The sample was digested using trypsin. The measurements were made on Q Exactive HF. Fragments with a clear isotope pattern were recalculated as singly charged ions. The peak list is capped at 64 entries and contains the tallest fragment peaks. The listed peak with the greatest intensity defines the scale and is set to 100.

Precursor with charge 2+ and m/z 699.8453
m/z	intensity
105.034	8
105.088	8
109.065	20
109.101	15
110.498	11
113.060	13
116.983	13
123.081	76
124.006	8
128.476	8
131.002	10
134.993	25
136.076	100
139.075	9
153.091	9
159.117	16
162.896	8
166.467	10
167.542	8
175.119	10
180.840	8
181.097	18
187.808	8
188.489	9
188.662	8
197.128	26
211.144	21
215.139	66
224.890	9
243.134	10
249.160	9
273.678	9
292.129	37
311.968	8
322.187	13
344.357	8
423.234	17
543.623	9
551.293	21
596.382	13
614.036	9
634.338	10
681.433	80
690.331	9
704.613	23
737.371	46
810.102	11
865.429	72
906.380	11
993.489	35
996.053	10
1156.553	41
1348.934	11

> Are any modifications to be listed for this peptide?
None to report.

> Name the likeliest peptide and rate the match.
EIYQQWQTFR (firm)

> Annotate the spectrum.
imm(Y)	136.08
y1	175.12
a2	215.14
b2	243.13
y2	322.19
y3	423.23
y4	551.29
y5	737.37
y6	865.43
y7	993.49
y8	1156.55

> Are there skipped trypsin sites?
There are none.

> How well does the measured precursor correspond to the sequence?
Theory gives m/z 699.8437; the error is then +2.3 ppm.